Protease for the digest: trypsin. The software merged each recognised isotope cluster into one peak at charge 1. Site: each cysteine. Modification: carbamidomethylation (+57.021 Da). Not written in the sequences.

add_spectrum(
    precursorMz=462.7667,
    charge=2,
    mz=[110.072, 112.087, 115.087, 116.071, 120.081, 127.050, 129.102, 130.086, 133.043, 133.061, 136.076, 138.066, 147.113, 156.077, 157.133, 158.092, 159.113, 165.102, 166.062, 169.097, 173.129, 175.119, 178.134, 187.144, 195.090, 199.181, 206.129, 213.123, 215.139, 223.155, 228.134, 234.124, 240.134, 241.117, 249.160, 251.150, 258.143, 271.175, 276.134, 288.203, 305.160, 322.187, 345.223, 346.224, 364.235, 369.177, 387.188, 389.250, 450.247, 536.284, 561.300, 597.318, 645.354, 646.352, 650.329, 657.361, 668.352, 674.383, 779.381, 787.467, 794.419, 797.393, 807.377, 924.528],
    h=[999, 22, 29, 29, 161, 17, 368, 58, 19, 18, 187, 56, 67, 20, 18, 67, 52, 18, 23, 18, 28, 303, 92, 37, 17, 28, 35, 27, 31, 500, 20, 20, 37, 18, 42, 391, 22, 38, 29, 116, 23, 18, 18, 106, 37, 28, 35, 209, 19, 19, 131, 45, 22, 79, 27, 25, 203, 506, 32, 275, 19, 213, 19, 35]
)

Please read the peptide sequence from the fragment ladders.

A precursor at m/z 462.7667 with charge 2+ means a neutral mass of 923.519 Da.

y-ion ladder, read starting at the C-terminus, from H2O plus a proton (19.018):
y1 175.119: +156.101 = R
y2 288.203: +113.084 = L/I
y3 389.250: +101.047 = T
y5 561.300: +172.050 = a gap that fits D + G (order open)
y6 674.383: +113.083 = L/I
y7 787.467: +113.084 = L/I
From the last y ion up to MH+: 137.06 = H

Beginning at a proton (1.007), read the b ions from the N-terminus:
b2 251.150: +250.143 = a gap that fits H + L/I (order open)
b3 364.235: +113.085 = L/I
b5 536.284: +172.049 = a gap that fits D + G (order open)
Remaining mass between the last b ion and MH+ - H2O: 370.23 = a gap (residues unknown)

That gives HLL{172.049}TLR; these steps do not settle the rest. I and L are not distinguished.

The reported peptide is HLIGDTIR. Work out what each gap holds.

Gap 172.049 -> GD (172.048)
The whole peptide comes to 923.519 Da, against 923.519 measured.

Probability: 99%
Explained peaks:
| m/z | ion |
|---|---|
| 110.072 | imm H |
| 674.383 | y6 |
| 223.155 | a2 |
| 251.150 | b2 |
| 175.119 | y1 |
| 787.467 | y7 |
| 389.250 | y3 |
| 561.300 | y5 |
| 288.203 | y2 |
| 346.224 | b3-H2O |
| 158.092 | y1-NH3 |
| 271.175 | y2-NH3 |
| 187.144 | int(TI-CO) |
| 364.235 | b3 |
| 387.188 | int(IGDT) |
| 924.528 | parent |
| 215.139 | int(TI) |
| 657.361 | y6-NH3 |
| 112.087 | imm R-NH3 |
| 536.284 | b5 |